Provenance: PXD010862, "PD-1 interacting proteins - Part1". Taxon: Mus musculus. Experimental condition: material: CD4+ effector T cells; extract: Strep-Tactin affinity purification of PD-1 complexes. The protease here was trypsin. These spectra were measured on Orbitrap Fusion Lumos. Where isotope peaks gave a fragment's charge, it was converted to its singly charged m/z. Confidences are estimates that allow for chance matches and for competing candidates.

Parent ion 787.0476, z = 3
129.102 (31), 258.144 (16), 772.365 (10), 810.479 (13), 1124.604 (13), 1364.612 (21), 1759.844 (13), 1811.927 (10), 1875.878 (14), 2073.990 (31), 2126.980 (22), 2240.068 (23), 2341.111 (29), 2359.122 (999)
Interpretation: (+57.02)-VEDM(+15.99)AELTC(+57.02)LNEASVLHNLK
Match confidence: very low
Lower-ranked matches: VE(+57.02)DM(+15.99)AELTC(+57.02)LNEASVLHNLK - very low
These differ only in where the modification sits.
Measured neutral mass: 2358.121 Da
Marked peaks (top candidate):
129.102 31 a1
258.144 16 a2
772.365 10 ?
810.479 13 y7
1124.604 13 y10
1364.612 21 ?
1759.844 13 ?
1811.927 10 y16
1875.878 14 ?
2073.990 31 y18
2126.980 22 ?
2240.068 23 ?
2341.111 29 ?
2359.122 999 precursor